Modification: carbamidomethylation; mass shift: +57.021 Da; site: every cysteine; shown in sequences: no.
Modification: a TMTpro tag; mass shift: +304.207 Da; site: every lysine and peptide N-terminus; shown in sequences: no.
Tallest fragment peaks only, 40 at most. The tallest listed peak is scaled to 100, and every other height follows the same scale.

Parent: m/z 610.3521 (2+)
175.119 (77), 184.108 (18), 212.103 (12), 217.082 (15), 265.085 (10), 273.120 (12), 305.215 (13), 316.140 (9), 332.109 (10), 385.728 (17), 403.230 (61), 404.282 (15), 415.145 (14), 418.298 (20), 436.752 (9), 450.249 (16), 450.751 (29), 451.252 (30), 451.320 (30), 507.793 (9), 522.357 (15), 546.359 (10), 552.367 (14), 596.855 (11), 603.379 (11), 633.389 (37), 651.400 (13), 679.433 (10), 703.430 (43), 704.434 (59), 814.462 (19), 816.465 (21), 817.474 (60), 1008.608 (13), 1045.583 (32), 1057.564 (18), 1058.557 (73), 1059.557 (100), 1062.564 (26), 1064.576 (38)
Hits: {"LQGVDLDR": "95%"}
Calculated mass: 1218.6893 Da | Precursor error: +0.3 ppm | Backbone bonds with an ion: 5 of 7 | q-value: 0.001 | Protein match: DNA repair protein RAD50 (Rad50, P70388)
Fragment assignments:
175.119 77 y1
184.108 18 none
212.103 12 none
217.082 15 none
265.085 10 none
273.120 12 y2-NH3
305.215 13 whole tag
316.140 9 none
332.109 10 none
385.728 17 none
403.230 61 y3
404.282 15 none
415.145 14 none
418.298 20 b1
436.752 9 none
450.249 16 none
450.751 29 none
451.252 30 none
451.320 30 none
507.793 9 none
522.357 15 none
546.359 10 b2
552.367 14 none
596.855 11 none
603.379 11 b3
633.389 37 none
651.400 13 none
679.433 10 none
703.430 43 none
704.434 59 none
814.462 19 none
816.465 21 none
817.474 60 b5
1008.608 13 none
1045.583 32 b7
1057.564 18 none
1058.557 73 none
1059.557 100 none
1062.564 26 none
1064.576 38 none

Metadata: The sample was prepared from Mus musculus. The sample: extract: streptavidin-enriched biotinylated proteins; fraction: fraction 4. Digestion was done with trypsin. Frag. method: HCD.